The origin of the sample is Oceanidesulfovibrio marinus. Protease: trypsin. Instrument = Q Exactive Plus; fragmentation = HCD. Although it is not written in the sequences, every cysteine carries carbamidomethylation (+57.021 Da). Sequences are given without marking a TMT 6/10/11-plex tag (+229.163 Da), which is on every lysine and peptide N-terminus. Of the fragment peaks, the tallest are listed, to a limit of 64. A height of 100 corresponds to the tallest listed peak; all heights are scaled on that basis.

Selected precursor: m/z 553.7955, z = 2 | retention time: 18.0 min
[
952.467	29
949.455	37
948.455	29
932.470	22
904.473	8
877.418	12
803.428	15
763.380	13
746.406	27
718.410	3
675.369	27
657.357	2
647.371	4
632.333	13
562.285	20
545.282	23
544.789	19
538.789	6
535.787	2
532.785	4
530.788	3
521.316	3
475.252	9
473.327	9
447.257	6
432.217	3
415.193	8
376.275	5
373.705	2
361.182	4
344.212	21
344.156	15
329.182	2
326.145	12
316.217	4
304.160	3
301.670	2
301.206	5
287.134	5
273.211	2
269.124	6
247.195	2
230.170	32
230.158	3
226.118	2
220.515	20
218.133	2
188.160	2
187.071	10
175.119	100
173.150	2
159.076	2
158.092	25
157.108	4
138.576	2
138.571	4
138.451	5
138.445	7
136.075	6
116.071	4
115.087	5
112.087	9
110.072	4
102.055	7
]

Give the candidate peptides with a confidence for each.
NMSLAGER
Conf.: confident, 99%
Other contenders: nothing close

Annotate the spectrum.
102.06 = immonium E; 112.09 = immonium R-NH3; 157.11 = y1-H2O; 158.09 = y1-NH3; 159.08 = internal GE-CO; 175.12 = y1; 187.07 = internal GE; 230.17 = cleaved tag; 287.13 = y2-NH3; 304.16 = y2; 316.22 = a1; 329.18 = internal SLAG; 344.16 = y3-NH3; 344.21 = b1; 361.18 = y3; 415.19 = y4-NH3; 432.22 = y4; 447.26 = a2; 475.25 = b2; 544.79 = parent-H2O++; 545.28 = parent-NH3++; 562.29 = b3; 632.33 = y6; 647.37 = a4; 657.36 = b4-H2O; 675.37 = b4; 718.41 = a5; 746.41 = b5; 763.38 = y7; 803.43 = b6; 904.47 = a7; 932.47 = b7

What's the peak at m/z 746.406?
It is b5 at m/z 746.406: the first 5 residues (NMSLA), charge 1+.

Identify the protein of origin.
Aminotransferase (E8L03_08315, A0ABX6NFX2), residues 248 to 255; it is shared, with other genes numbering 1.